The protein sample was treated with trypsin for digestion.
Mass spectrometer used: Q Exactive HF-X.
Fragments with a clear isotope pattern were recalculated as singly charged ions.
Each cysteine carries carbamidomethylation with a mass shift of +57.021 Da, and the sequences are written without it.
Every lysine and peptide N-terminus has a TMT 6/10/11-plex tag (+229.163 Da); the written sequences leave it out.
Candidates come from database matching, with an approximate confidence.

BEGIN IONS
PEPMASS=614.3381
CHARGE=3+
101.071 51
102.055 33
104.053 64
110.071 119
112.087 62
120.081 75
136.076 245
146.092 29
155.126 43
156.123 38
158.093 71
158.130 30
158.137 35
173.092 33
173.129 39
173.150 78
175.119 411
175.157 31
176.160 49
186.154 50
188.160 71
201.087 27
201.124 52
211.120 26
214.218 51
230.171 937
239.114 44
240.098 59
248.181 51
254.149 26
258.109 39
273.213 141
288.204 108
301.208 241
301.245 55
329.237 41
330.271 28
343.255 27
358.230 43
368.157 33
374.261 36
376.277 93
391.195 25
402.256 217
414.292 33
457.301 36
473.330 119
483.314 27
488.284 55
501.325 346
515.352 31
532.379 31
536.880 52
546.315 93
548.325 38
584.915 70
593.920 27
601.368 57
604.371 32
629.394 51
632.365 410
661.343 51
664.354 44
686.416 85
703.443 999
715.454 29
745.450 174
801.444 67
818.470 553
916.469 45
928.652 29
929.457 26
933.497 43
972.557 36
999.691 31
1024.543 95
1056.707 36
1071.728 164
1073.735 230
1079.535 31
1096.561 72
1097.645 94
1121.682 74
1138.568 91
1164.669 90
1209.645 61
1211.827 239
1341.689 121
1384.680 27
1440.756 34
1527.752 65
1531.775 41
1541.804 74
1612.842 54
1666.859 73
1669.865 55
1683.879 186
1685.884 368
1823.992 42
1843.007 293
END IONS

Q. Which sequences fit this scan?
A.
* ATVMLYDDGNKR, 99%

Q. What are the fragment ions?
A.
- y1, 175.119
- y2, 532.379
- y4, 703.443
- y5, 818.470
- y6, 933.497
- y7, 1096.561
- y8, 1209.645
- b1, 301.208
- b2, 402.256
- b3, 501.325
- b4, 632.365
- b5, 745.450
- b8, 1138.568
- y1-NH3, 158.093
- y2-NH3, 515.352
- y3-NH3, 629.394
- y4-NH3, 686.416
- y5-NH3, 801.444
- y6-NH3, 916.469
- y7-NH3, 1079.535
- b3-H2O, 483.314
- a1, 273.213
- a2, 374.261
- a3, 473.330
- a4, 604.371
- internal-TV-CO, 173.129
- internal-TV, 201.124
- imm M, 104.053
- imm R-NH3, 112.087
- imm Y, 136.076
- tag ion, 230.171